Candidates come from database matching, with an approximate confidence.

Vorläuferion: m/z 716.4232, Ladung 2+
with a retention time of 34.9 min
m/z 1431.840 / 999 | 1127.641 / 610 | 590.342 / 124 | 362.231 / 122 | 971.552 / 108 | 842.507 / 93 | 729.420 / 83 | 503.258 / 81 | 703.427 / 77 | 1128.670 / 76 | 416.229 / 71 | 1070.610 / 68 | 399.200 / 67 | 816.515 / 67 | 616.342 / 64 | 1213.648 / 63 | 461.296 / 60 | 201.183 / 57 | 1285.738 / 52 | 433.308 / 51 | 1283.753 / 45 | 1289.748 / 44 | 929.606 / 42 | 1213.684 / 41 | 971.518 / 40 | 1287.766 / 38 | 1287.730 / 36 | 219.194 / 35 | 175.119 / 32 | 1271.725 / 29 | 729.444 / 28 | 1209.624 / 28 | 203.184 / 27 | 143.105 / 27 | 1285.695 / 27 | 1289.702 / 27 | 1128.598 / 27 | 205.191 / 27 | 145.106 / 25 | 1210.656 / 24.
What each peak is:
y1: 175.12
b1: 362.23
y4-NH3: 399.20
y4: 416.23
a2: 433.31
b2: 461.30
y5: 503.26
b3: 590.34
y6: 616.34
b4: 703.43
y7: 729.42
b5: 816.52
y8: 842.51
b6: 929.61
y9: 971.55
y10: 1070.61
parent: 1431.84
Putative peptide: [iTRAQ8plex]-GVEILLSPSGR
Confidence: 99%
Modified residues: an iTRAQ 8-plex tag on the N-terminus
Chemical formula: C56[13C]7H110N17[15N]O19
Calculated mass: 1430.8400 Da
Error: -5.7 ppm
Cleavages seen: 8 of 10
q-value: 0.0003
Source protein: Sialic acid binding Ig like lectin 1 (SIGLEC1, A0ABI7YHE5)
Location: 286-296
Order not shown by the fragments: P8-G10

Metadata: Taxonomy: Felis catus. The sample: time: 7 days post-infection. Proteolysis: trypsin. MS/MS acquired on TripleTOF 5600.